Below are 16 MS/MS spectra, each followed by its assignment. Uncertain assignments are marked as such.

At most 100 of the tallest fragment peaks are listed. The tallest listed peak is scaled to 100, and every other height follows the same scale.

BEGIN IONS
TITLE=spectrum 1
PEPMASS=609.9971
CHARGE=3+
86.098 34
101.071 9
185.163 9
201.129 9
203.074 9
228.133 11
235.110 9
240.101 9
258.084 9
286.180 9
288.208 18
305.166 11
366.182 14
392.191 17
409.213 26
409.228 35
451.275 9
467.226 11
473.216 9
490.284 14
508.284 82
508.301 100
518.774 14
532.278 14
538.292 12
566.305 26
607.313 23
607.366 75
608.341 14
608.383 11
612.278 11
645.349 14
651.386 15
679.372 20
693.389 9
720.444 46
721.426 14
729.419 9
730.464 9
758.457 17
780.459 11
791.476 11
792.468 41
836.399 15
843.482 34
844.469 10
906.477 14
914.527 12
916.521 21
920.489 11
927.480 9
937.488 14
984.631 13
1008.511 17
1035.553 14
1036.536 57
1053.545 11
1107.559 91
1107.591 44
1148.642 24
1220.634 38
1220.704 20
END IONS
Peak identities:
immonium L/I	86.098
immonium Q	101.071
y2	288.208
b4	451.275
b5-H2O	490.284
b5	508.284
y8²⁺	518.774
b8	920.489
y8	1036.536
First choice: KPQPGQRQEKEAYIR
Confidence: high
Mass error: -3.1 ppm | Protein match: Arf-GAP with coiled-coil, ANK repeat and PH domain-containing protein 2 (ACAP2, Q15057) | Taxon: Homo sapiens

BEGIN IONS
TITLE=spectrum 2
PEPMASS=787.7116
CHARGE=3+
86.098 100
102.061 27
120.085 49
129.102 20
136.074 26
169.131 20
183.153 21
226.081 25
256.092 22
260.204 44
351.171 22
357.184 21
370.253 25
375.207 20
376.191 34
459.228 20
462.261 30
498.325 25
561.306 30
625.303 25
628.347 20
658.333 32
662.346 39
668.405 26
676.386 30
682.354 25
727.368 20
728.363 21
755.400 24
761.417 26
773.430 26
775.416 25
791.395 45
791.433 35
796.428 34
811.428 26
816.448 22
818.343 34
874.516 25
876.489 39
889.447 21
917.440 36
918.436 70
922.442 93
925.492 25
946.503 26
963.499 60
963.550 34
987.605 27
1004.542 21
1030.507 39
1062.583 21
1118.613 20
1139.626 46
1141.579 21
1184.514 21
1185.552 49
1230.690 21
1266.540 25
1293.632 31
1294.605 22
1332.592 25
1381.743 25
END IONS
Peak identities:
immonium L/I	86.098
y1-H2O	129.102
b7²⁺	459.228
y4	462.261
b5	658.333
y6	676.386
b7	917.440
y8	922.442
b8	1030.507
First choice: KLQQC[+57.0215]C[+57.0215]VIFDFMDTLSDLK
Confidence: high
Mass error: -3.6 ppm | Protein match: Serine/threonine-protein phosphatase 2A 56 kDa regulatory subunit epsilon isoform (PPP2R5E, Q16537) | Taxon: Homo sapiens

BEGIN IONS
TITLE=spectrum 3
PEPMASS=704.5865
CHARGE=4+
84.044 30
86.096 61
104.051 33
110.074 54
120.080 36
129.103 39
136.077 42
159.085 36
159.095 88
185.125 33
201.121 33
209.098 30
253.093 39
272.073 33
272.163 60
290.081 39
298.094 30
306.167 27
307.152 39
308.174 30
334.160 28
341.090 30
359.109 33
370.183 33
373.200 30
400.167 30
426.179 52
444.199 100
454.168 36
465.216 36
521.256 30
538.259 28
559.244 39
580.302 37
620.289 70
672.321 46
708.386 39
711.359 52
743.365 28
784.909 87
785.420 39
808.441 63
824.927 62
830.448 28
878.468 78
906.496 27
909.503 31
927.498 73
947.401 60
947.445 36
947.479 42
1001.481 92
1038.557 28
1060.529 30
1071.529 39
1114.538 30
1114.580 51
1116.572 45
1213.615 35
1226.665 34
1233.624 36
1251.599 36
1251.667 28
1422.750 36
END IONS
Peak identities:
immonium E-H2O	84.044
immonium L/I	86.096
immonium F	120.080
y1-H2O	129.103
b2-H2O	272.073
internal SIA	272.163
b2	290.081
internal VAH	308.174
b3-H2O	359.109
y3	444.199
y5	672.321
y12²⁺	711.359
y13²⁺	784.909
y8	1001.481
y17²⁺	1071.529
y9	1114.538
y10-H2O	1233.624
y10	1251.599
First choice: EC[+57.0215]SIALSNWWFVAHLTDLLDHC[+57.0215]K
Confidence: high
Mass error: -3.2 ppm | Protein match: Nuclear pore complex protein Nup85 (NUP85, Q9BW27) | Taxon: Homo sapiens

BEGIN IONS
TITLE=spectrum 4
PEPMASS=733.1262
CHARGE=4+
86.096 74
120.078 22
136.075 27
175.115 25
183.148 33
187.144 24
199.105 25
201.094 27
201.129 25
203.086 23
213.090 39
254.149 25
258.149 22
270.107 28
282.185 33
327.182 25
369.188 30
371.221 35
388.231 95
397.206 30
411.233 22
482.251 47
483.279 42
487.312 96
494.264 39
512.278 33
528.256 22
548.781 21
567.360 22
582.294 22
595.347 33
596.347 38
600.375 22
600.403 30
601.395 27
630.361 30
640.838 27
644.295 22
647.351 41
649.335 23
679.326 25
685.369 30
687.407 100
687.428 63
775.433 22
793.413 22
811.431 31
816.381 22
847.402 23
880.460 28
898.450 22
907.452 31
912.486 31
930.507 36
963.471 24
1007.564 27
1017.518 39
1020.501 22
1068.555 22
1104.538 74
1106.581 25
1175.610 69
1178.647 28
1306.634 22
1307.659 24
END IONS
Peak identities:
immonium L/I	86.096
y1	175.115
internal GPV	254.149
a3	258.149
internal DGP	270.107
y3	388.231
b5	482.251
b6	595.347
y5	600.375
y6	687.407
b8-H2O	793.413
b8	811.431
b9	898.450
y8-H2O	912.486
y8	930.507
y9	1017.518
y11	1175.610
y12	1306.634
First choice: IDGPVISESTPIAETIMASSNESLVVNR
Confidence: high
Mass error: +0.2 ppm | Protein match: Lamina-associated polypeptide 2, isoforms beta/gamma (TMPO, P42167) | Taxon: Homo sapiens

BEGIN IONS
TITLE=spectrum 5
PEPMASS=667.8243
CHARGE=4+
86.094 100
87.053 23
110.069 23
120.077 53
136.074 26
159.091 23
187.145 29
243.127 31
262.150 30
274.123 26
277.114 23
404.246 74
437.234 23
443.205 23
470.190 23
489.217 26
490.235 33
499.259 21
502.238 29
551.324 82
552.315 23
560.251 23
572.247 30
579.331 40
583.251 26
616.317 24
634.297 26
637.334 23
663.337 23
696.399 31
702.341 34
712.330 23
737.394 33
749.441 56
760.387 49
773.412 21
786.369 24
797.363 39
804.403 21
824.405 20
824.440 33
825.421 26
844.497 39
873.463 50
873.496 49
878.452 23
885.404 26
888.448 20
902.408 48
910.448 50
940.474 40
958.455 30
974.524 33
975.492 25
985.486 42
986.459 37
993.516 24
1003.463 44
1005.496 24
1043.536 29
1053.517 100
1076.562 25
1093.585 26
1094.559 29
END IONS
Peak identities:
immonium L/I	86.094
immonium H	110.069
immonium W	159.091
y4	404.246
b4	470.190
b9²⁺	502.238
y5	551.324
b12-H2O²⁺	663.337
b6-H2O	712.330
y6	737.394
y15-H2O²⁺	824.405
y7	824.440
b8	902.408
y17-H2O²⁺	910.448
b9	1003.463
y19²⁺	1043.536
y9	1053.517
First choice: TC[+57.0215]AHLFTATINLNSANDSWFGSLK
Confidence: high
Mass error: -2.6 ppm | Protein match: Tight junction protein 2 (TJP2, Q9UDY2) | Taxon: Homo sapiens

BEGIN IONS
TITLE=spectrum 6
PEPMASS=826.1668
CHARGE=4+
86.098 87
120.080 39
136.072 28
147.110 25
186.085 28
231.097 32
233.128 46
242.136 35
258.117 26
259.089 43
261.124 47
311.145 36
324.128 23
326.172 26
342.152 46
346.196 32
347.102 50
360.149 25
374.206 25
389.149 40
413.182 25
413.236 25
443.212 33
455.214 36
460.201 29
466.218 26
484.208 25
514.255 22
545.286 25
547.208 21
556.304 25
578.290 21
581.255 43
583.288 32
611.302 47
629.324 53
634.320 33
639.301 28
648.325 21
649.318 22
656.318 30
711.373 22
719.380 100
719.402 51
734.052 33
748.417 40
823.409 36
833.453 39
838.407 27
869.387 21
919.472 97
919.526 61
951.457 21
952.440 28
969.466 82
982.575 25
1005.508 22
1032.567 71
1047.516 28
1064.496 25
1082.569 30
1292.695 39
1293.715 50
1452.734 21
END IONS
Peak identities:
immonium L/I	86.098
y1	147.110
a2	231.097
b2	259.089
internal AC[+57.0215]D	347.102
internal PYI	374.206
internal C[+57.0215]DL	389.149
b5-H2O	611.302
b5	629.324
b11²⁺	634.320
y6	719.380
b8-H2O	951.457
b8-NH3	952.440
b8	969.466
y9	1032.567
y11	1292.695
First choice: EEIKEPENINAALQETEAPYISIAC[+57.0215]DLIK
Confidence: high
Mass error: -1.6 ppm | Protein match: Reticulon-4 (RTN4, Q9NQC3) | Taxon: Homo sapiens

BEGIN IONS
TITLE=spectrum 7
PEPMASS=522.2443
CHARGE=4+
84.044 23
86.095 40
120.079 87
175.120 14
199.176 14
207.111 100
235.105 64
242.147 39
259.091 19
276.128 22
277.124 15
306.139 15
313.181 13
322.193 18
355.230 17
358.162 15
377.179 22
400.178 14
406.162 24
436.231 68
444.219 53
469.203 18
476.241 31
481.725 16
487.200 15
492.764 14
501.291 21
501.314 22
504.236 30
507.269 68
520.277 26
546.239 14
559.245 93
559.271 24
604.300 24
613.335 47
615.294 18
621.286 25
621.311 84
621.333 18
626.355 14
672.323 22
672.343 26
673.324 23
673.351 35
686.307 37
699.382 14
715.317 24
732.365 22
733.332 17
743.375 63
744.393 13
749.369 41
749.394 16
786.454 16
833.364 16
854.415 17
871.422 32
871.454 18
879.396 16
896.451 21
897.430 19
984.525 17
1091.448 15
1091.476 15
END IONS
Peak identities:
immonium E-H2O	84.044
immonium F	120.079
y1	175.120
b4-H2O²⁺	235.105
y2	322.193
internal EEV	358.162
internal FEE	406.162
y3	436.231
b4-H2O	469.203
y4	507.269
b9²⁺	546.239
y5	621.311
b6	686.307
b12²⁺	733.332
y6	749.369
b7	833.364
y7-NH3	879.396
y7	896.451
b9	1091.476
First choice: DKNEQAFEEVFQNANFR
Confidence: very high
Mass error: -3.4 ppm | Protein match: Replication protein A 70 kDa DNA-binding subunit (RPA1, P27694) | Taxon: Homo sapiens

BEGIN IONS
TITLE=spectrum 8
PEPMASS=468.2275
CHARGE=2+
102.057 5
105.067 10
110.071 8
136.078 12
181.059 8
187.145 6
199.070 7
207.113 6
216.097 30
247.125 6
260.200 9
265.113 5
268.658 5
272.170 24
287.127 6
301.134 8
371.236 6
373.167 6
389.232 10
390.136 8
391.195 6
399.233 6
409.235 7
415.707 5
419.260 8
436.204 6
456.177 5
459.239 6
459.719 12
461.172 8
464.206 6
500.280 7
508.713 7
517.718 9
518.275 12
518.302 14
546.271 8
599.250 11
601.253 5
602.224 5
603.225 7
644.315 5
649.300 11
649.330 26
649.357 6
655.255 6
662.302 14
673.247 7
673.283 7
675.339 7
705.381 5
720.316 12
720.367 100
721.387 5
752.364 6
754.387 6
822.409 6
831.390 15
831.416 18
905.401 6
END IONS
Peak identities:
immonium E	102.057
b2-NH3	199.070
b2	216.097
y2	260.200
y3-H2O	371.236
y3	389.232
internal MEE	390.136
y7-H2O²⁺	415.707
prec-NH3²⁺	459.719
internal AMEE	461.172
y4-H2O	500.280
y4	518.275
y5	649.330
y6	720.367
y7-NH3	831.390
First choice: SQAMEELK
Confidence: very high
Mass error: -2.7 ppm | Protein match: RNA polymerase-associated protein RTF1 homolog (RTF1, Q92541) | Taxon: Homo sapiens

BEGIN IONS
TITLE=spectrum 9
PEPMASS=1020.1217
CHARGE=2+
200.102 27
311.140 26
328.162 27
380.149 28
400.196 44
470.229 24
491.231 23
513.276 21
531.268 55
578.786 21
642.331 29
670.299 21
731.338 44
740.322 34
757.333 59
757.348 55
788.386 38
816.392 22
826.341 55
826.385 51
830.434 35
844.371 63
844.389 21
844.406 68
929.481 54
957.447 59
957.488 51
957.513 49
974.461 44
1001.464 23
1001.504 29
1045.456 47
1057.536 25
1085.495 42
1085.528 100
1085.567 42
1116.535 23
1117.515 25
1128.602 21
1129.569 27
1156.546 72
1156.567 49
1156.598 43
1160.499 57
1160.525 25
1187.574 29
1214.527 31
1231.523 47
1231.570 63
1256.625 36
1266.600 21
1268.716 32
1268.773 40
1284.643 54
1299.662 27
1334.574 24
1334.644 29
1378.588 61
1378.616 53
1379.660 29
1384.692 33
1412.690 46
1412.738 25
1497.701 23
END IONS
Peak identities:
b8	816.392
b10-NH3	957.447
b10	974.461
First choice: MGSTVPRSASVLLLLLLLR
Confidence: low

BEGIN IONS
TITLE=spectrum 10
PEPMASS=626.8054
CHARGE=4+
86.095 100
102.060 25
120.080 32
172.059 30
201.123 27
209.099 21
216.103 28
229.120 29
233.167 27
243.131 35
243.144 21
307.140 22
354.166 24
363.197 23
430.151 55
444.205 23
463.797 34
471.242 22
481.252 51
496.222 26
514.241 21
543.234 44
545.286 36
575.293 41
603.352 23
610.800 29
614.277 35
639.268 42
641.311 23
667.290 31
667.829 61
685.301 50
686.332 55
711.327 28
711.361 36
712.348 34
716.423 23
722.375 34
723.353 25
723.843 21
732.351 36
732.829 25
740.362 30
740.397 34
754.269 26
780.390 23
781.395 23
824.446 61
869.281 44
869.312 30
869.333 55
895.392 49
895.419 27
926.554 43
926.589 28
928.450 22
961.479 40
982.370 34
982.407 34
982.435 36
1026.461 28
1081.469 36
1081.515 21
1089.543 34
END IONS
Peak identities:
immonium L/I	86.095
y3	363.197
b4	444.205
internal LDLE	471.242
y8²⁺	481.252
y10²⁺	545.286
y11²⁺	610.800
y12²⁺	667.829
b6	686.332
y13²⁺	732.351
b7-H2O	781.395
b8	928.450
y8	961.479
y10	1089.543
First choice: SQLDLELEIENMGAHLNAYTSR
Confidence: high
Mass error: -3.5 ppm | Protein match: Mitochondrial-processing peptidase subunit beta (PMPCB, O75439) | Taxon: Homo sapiens

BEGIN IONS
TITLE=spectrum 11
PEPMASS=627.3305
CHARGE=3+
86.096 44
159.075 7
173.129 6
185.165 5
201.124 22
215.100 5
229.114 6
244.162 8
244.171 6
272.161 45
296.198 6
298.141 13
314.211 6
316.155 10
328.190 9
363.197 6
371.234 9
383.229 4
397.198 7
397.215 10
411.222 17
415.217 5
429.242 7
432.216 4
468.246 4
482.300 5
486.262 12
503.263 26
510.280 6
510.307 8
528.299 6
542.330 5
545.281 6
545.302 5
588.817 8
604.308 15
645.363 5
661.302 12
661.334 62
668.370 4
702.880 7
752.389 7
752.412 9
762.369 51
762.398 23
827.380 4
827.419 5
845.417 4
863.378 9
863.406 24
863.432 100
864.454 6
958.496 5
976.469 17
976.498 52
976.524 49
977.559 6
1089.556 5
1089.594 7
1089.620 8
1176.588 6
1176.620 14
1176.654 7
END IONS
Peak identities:
immonium L/I	86.096
b2	159.075
y3-H2O	371.234
y7²⁺	432.216
y9²⁺	545.302
y5	645.363
y7-H2O	845.417
y7	863.432
y8-H2O	958.496
y8	976.524
y9	1089.594
First choice: SAAHMRHLLMSQQTLR
Confidence: high
Mass error: +1.5 ppm | Protein match: Putative ribosome-binding factor A, mitochondrial (RBFA, Q8N0V3) | Taxon: Homo sapiens

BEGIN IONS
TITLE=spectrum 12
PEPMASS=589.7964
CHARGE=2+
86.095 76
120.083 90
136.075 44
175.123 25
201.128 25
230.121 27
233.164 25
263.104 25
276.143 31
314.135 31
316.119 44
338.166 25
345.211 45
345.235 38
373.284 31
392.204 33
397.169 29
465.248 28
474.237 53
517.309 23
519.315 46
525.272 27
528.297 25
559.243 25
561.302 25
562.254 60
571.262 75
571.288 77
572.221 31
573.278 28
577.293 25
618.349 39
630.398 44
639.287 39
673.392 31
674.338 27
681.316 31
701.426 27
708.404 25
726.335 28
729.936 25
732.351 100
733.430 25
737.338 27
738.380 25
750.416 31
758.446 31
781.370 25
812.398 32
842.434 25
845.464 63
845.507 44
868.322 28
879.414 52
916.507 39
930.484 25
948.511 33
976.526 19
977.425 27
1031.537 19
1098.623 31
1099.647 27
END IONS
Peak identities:
immonium F	120.083
b2	263.104
b5	562.254
y6	845.464
y7	916.507
y8	1031.537
First choice: FDAEVRQWK
Confidence: high
Mass error: -8.3 ppm

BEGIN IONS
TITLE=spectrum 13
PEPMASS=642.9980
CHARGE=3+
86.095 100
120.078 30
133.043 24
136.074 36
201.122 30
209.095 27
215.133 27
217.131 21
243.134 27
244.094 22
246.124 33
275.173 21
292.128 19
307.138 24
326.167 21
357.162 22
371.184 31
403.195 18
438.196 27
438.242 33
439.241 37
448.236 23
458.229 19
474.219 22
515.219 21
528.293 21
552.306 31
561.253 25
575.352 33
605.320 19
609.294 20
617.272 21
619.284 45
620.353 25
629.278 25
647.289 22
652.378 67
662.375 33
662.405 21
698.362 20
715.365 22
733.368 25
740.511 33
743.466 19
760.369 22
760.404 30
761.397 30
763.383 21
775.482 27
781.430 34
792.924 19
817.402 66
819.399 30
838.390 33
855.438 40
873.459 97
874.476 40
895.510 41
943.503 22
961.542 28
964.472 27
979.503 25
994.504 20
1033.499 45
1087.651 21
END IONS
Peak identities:
immonium L/I	86.095
immonium F	120.078
immonium C(cam)	133.043
immonium Y	136.074
y2	275.173
y3	438.242
y7-NH3²⁺	439.241
b6-H2O	629.278
b6	647.289
y5	652.378
b7	760.369
b8-H2O	855.438
b8	873.459
b9	1033.499
First choice: FGHGTFLLC[+57.0215]LETIYQK
Confidence: high
Mass error: +0.6 ppm | Protein match: Haloacid dehalogenase-like hydrolase domain-containing 5 (HDHD5, Q9BXW7) | Taxon: Homo sapiens

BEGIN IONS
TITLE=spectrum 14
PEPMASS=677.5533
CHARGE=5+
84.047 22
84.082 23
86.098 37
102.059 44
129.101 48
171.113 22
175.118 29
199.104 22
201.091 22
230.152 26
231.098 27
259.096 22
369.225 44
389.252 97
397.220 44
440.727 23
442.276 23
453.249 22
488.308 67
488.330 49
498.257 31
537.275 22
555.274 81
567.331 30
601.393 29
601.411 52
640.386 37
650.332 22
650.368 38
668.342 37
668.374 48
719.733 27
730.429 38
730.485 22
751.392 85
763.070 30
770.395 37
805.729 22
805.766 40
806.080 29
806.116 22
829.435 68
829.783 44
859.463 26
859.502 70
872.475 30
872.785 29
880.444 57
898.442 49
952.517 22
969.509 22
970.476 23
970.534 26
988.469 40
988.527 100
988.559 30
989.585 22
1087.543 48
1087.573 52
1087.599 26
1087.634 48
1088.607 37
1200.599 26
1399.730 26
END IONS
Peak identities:
immonium K-NH3	84.082
immonium L/I	86.098
a2	171.113
y1	175.118
b2	199.104
internal TK	230.152
internal TE	231.098
y3	389.252
b5	498.257
b6-H2O	537.275
b6	555.274
y5	601.411
y11-NH3²⁺	650.368
b7	668.374
y18³⁺	719.733
b8-H2O	751.392
y20³⁺	805.766
y21³⁺	829.435
y7	859.502
b9-H2O	880.444
b9	898.442
y8-H2O	970.534
y8	988.527
y9	1087.599
First choice: TPAVEGLTEAEEEELRAELTKVEEEIVTLR
Confidence: high
Mass error: -1.6 ppm | Protein match: Tumor protein D54 (TPD52L2, O43399) | Taxon: Homo sapiens

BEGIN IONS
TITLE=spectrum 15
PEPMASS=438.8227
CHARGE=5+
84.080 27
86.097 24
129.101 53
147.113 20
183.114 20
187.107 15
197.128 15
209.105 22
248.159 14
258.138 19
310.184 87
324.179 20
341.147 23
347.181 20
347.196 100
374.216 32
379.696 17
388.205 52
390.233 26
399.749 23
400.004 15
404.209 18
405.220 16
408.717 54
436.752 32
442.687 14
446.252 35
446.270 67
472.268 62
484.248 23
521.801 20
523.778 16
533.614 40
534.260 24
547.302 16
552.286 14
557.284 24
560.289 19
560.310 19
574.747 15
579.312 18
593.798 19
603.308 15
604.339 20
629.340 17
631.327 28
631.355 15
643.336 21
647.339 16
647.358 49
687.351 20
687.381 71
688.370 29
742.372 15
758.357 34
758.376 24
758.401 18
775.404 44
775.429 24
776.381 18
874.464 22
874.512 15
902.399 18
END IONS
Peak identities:
immonium K-NH3	84.080
immonium L/I	86.097
y1-H2O	129.101
y1	147.113
y2	248.159
y8²⁺	436.752
y9²⁺	472.268
y10²⁺	521.801
b15³⁺	534.260
b10²⁺	574.747
y11²⁺	579.312
y6	687.381
First choice: ESKEEETSIDVAGKPNEVTK
Confidence: high
Mass error: +3.3 ppm | Protein match: Monocarboxylate transporter 1 (SLC16A1, P53985) | Taxon: Homo sapiens

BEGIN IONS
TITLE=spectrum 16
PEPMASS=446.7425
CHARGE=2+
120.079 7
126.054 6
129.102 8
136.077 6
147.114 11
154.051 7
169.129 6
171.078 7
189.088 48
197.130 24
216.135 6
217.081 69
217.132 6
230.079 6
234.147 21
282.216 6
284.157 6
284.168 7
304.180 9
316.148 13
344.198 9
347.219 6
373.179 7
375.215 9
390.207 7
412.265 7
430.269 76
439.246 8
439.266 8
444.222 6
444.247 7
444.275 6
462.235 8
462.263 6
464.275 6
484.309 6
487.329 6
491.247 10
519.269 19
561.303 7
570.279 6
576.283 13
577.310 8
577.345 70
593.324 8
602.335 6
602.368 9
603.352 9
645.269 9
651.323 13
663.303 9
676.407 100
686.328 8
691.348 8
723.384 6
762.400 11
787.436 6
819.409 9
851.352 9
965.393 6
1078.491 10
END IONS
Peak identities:
immonium F	120.079
y1-H2O	129.102
y1	147.114
a2	189.088
internal PV	197.130
y2-H2O	216.135
b2	217.081
y2	234.147
b3	316.148
internal VFP	344.198
y4-H2O	412.265
y4	430.269
y5	577.345
y6	676.407
y7-H2O	787.436
First choice: SEVFPVSK
Confidence: very high
Mass error: +0.3 ppm | Protein match: Telomere-associated protein RIF1 (RIF1, Q5UIP0) | Taxon: Homo sapiens

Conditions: The sample derives from Homo sapiens. Tryptic peptides from 4 µg cell lysate, injected onto 2 m monolithic silica C18 capillary column (100 µm i.d.), 8 h gradient at 500 nL/min, TripleTOF 5600. Digested with trypsin. Acquisition instrument: TripleTOF 5600.